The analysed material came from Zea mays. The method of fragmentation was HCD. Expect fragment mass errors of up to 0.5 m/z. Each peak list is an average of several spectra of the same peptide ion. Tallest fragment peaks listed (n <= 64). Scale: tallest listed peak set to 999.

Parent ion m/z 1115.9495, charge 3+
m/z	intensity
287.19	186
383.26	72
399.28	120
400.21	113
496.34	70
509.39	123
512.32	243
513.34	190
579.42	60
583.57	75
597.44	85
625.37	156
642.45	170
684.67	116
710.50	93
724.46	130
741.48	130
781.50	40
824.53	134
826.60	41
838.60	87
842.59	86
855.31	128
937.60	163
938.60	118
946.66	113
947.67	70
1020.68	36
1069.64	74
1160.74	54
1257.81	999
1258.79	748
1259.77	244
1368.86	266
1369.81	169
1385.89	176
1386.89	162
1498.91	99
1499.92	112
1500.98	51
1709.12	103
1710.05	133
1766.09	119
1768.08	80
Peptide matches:
- DNGLEIVTINPAMVIGPLLQPTLNTSAEAILK - fairly high, 90%
Modifications: none | Theoretical neutral mass: 3344.8265 Da | Bond coverage: 12 of 31 | Residues whose order the peaks leave open: D1-G3, L4-I6, I9-N10, P11-I15, P17-L18, T22-L23, N24-K32
Assigned peaks:
y9 946.66
y11 1160.74
y12 1257.81
y13 1385.89
y14 1498.91
y16 1709.12
y16²⁺ 855.31
y17 1766.09
b3 287.19
b6 642.45
b7 741.48
b8 842.59
b10 1069.64
b4-NH3 383.26
b5-NH3 512.32
b6-NH3 625.37
b7-NH3 724.46
b8-H2O 824.53
b9-H2O 937.60
b13 or y13-NH3 1368.86
y9 13C 947.67
y12 13C 1258.79
y13 13C 1386.89
y14 13C 1499.92
y16 13C 1710.05